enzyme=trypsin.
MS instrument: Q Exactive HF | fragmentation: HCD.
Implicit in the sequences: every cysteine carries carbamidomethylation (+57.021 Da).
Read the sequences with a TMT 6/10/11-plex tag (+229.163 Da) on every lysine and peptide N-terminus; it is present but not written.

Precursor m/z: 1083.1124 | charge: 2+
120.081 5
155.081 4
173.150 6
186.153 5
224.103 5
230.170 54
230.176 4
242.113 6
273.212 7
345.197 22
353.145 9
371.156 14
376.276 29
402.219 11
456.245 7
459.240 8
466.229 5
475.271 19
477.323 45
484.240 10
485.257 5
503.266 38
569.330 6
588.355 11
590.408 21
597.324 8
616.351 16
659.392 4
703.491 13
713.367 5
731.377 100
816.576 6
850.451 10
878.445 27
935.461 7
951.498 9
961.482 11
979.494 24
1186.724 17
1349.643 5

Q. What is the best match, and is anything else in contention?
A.
1) DGTIDFTPGSELLITK: 99%

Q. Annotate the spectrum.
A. 120.08 [immonium F] | 155.08 [internal PG] | 224.10 [internal PGS-H2O] | 230.17 [intact tag] | 242.11 [internal PGS] | 345.20 [b1] | 371.16 [internal PGSE] | 376.28 [y1] | 402.22 [b2] | 475.27 [a3] | 477.32 [y2] | 484.24 [internal PGSEL] | 485.26 [b3-H2O] | 503.27 [b3] | 588.36 [a4] | 590.41 [y3] | 597.32 [internal PGSELL] | 616.35 [b4] | 703.49 [y4] | 713.37 [b5-H2O] | 731.38 [b5] | 816.58 [y5] | 850.45 [a6] | 878.45 [b6] | 951.50 [a7] | 961.48 [b7-H2O] | 979.49 [b7] | 1186.72 [y9] | 1349.64 [b11]

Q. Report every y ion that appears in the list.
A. y1, y2, y3, y4, y5 and y9.

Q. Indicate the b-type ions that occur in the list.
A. b1, b2, b3, b4, b5, b6, b7 and b11.

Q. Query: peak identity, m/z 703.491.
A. The peak at m/z 703.491 comes from y4, that is, the last 4 residues (LITK), charge 1+.

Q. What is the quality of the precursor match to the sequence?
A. Using the theoretical m/z of 1083.1089, one obtains an error of +3.2 ppm.